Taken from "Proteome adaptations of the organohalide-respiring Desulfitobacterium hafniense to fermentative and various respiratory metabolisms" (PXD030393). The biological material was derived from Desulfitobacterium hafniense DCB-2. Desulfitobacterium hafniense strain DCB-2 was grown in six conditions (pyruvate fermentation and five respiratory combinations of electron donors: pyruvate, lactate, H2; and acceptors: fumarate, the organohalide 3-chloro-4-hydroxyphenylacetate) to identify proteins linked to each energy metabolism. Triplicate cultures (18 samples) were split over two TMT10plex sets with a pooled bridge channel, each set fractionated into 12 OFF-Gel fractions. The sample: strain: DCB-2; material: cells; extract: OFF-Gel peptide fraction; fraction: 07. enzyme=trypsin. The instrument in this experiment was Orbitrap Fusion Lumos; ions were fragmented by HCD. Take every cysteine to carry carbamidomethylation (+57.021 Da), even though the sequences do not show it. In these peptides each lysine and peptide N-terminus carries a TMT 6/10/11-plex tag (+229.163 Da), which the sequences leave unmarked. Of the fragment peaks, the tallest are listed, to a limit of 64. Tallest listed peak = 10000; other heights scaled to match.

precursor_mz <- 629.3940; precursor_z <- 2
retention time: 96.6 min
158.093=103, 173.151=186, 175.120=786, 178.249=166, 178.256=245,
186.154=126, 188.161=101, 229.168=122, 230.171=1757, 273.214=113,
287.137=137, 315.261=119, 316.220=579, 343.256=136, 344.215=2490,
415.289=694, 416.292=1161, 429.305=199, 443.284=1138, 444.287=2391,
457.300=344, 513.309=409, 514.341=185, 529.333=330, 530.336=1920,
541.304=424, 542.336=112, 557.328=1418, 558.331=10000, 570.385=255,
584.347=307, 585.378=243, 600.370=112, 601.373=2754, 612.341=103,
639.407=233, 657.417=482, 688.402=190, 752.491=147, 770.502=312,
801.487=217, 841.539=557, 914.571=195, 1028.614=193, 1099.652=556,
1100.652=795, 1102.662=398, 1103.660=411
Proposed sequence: NIISLAIQ(deam)R (0.99)
PTMs: deamidation on Q8 | Calculated mass: 1256.7655 Da | Matched intensity: 33% | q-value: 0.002 | Protein: Ribonuclease Y (rny, Q24W62) | Neutral mass: 1256.773 Da
Assignments:
158.093=103 = y1-NH3+, 173.151=186 = ?, 175.120=786 = y1+, 178.249=166 = ?, 178.256=245 = ?,
186.154=126 = ?, 188.161=101 = ?, 229.168=122 = ?, 230.171=1757 = tag ion, 273.214=113 = ?,
287.137=137 = y2-NH3+, 315.261=119 = ?, 316.220=579 = a1+, 343.256=136 = ?, 344.215=2490 = b1+,
415.289=694 = ?, 416.292=1161 = ?, 429.305=199 = a2+, 443.284=1138 = ?, 444.287=2391 = ?,
457.300=344 = b2+, 513.309=409 = ?, 514.341=185 = ?, 529.333=330 = ?, 530.336=1920 = ?,
541.304=424 = ?, 542.336=112 = ?, 557.328=1418 = ?, 558.331=10000 = ?, 570.385=255 = b3+,
584.347=307 = y5-NH3+, 585.378=243 = ?, 600.370=112 = ?, 601.373=2754 = y5+, 612.341=103 = ?,
639.407=233 = b4-H2O+, 657.417=482 = b4+, 688.402=190 = y6+, 752.491=147 = b5-H2O+, 770.502=312 = b5+,
801.487=217 = y7+, 841.539=557 = b6+, 914.571=195 = y8+, 1028.614=193 = ?, 1099.652=556 = ?,
1100.652=795 = ?, 1102.662=398 = ?, 1103.660=411 = ?